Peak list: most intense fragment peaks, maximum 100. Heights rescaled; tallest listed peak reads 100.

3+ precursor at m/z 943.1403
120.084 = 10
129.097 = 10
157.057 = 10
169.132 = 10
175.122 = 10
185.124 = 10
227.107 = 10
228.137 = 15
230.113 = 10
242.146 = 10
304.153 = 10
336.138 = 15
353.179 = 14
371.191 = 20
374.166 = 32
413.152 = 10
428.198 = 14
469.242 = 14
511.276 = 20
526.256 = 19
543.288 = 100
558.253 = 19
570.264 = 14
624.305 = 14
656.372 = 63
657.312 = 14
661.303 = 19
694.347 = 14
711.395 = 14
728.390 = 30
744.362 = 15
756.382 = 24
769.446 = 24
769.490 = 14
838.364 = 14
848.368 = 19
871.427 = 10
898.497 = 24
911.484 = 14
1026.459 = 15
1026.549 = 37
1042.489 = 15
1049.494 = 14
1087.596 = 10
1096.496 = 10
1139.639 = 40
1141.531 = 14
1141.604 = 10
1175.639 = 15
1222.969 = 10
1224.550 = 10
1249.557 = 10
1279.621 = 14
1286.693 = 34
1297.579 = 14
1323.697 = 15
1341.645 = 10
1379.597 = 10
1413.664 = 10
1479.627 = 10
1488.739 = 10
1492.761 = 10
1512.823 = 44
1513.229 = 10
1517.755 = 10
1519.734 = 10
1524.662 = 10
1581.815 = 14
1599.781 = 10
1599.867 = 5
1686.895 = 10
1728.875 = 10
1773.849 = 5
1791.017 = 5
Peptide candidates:
1. (ac)-ANSKDVVDGNVSSPEFIQELLPAAER, almost certain, 99%
Modified residues: acetylation on the N-terminus
Chemical formula: C122H195N33O44
Calculated monoisotopic mass: 2826.4036 Da
Precursor mass error: -1.6 ppm
Matched intensity: 51%
Bond coverage: 16 of 25
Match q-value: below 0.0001
Peak labels:
mz,ion
543.288,y5
656.372,y6
1512.823,y13
1139.639,y10
1026.549,y9
1286.693,y11
728.390,a7
769.446,y7
898.497,y8
756.382,b7
371.191,int IQE
526.256,y5-NH3
558.253,b5
1042.489,b10
353.179,int IQE-H2O
657.312,b6
1141.531,b11
1297.579,b13-H2O
1581.815,y14-H2O
871.427,b8
120.084,imm(F)
175.122,y1
1524.662,b15-NH3
1686.895,y15
1599.867,y14

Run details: Sample from Cyprinus carpio. The sample: material: skin mucus; treatment: Ichthyophthirius multifiliis exposure by cohabitation; time: 9 days post-exposure; group: exposed 9 days. The digesting enzyme was trypsin. Acquisition instrument: TripleTOF 5600.